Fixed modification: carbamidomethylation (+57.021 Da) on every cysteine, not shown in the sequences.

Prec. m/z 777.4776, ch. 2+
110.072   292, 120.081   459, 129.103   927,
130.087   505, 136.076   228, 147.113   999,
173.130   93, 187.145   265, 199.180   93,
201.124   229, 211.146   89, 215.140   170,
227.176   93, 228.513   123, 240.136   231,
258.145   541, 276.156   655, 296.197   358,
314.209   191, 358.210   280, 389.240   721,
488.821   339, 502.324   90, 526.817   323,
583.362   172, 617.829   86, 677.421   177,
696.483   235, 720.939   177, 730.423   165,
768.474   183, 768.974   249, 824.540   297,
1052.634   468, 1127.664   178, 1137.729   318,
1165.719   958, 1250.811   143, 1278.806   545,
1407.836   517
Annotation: 129.10 (y1-H2O) | 130.09 (y1-NH3) | 147.11 (y1) | 173.13 (a2) | 199.18 (internal LI-CO) | 201.12 (b2) | 227.18 (internal LI) | 258.15 (y2-H2O) | 276.16 (y2) | 296.20 (b3-H2O) | 314.21 (b3) | 389.24 (y3) | 502.32 (y4) | 526.82 (b9^2) | 583.36 (b10^2) | 677.42 (y11^2) | 696.48 (b6) | 720.94 (y12^2) | 730.42 (y6) | 768.47 (precursor-H2O^2) | 768.97 (precursor-NH3^2) | 824.54 (b7) | 1052.63 (b9) | 1127.66 (y9) | 1137.73 (a10) | 1165.72 (b10) | 1250.81 (a11) | 1278.81 (b11) | 1407.84 (b12)
Peptide candidates:
1. LSLILRQPMILEK | 0.99
Mods: none
Molecular formula: C71H128N18O18S
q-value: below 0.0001
Neutral mass: 1552.941 Da

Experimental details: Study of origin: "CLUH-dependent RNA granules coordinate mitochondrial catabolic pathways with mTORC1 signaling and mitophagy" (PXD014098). The sample derives from Mus musculus. Recorded for this sample: material: primary hepatocytes; genotype: liver-specific Cluh knockout. The enzyme used for digestion was trypsin. These are HCD spectra acquired on Q Exactive.